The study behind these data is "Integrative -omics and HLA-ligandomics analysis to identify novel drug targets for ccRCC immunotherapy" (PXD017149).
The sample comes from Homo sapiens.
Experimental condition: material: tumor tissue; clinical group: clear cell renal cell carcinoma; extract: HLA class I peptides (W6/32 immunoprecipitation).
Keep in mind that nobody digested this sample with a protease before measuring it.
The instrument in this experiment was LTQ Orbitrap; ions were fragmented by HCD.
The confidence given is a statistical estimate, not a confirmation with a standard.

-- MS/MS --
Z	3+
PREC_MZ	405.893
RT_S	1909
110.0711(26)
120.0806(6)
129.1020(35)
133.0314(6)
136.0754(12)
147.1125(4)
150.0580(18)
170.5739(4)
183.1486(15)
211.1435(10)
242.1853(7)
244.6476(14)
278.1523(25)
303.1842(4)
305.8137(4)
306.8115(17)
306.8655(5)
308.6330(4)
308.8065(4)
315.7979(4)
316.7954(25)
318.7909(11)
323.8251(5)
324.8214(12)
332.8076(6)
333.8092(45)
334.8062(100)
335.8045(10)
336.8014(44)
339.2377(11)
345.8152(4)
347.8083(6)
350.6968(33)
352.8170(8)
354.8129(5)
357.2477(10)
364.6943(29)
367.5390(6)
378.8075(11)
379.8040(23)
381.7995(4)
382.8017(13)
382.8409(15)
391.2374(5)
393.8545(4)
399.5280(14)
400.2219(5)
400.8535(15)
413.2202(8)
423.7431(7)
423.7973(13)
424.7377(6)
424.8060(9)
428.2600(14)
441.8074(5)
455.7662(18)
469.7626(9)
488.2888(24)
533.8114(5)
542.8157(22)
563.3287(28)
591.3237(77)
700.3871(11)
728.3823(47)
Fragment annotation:
  110.0711 imm. H
  136.0754 imm. Y
  150.0580 y1
  244.6476 y4²⁺
  278.1523 y2
  339.2377 internal PLK
  364.6943 b6²⁺
  391.2374 y3
  413.2202 b7²⁺
  428.2600 b4
  469.7626 b8²⁺
  488.2888 y4
  533.8114 b9²⁺
  563.3287 a5
  591.3237 b5
  700.3871 a6
  728.3823 b6
Sequence: SRLAYHPLKM (confidence 0.99)
Explained intensity: 36%; Bonds covered: 6 of 9; Protein's organism: Homo sapiens; Neutral mass: 1214.657 Da; Order not fixed by the main ion series: S1-A4